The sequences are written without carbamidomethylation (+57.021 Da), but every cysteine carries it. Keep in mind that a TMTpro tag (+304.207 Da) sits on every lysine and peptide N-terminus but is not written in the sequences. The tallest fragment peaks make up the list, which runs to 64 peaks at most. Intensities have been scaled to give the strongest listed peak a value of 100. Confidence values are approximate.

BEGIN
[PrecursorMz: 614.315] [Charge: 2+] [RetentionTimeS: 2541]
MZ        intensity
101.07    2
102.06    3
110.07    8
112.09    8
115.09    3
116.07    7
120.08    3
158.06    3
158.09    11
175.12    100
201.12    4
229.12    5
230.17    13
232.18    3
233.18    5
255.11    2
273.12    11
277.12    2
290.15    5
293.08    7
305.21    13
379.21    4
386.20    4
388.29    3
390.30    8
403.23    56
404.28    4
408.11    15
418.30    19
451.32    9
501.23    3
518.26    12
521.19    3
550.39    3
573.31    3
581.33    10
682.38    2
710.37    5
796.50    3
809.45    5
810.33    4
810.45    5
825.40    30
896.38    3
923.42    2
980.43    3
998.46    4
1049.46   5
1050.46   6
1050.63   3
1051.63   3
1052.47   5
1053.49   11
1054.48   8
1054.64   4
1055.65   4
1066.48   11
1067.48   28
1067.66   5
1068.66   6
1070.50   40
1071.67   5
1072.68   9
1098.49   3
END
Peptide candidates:
- LM(+31.99)EDLDR (prob. 90%)
Matched intensity: 57% | Backbone bonds with an ion: 6 of 6 | From protein: Protein S100-A6 (S100A6, P06703) | Location: 56-62 | Species: Homo sapiens
What each peak is:
ion	m/z
y1	175.12
y3	403.23
b4	825.40
b1	418.30
int. M(+31.99)ED	408.11
cleaved tag	305.21
y4	518.26
y2-NH3	273.12
y1-NH3	158.09
b2	581.33
immonium R-NH3	112.09
a1	390.30
int. M(+31.99)E	293.08
b3	710.37
y2	290.15
int. DL	229.12
y3-NH3	386.20
y6	810.33
int. DL-CO	201.12
int. M(+31.99)EDL	521.19
y4-NH3	501.23
immonium E	102.06
a3	682.38

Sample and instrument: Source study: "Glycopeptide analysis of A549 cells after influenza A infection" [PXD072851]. Experimental condition: organism: Homo sapiens; influenza A virus; strain: A549; material: cells; fraction: F13. Peptides were generated by digestion with trypsin. Fragmentation mode: HCD.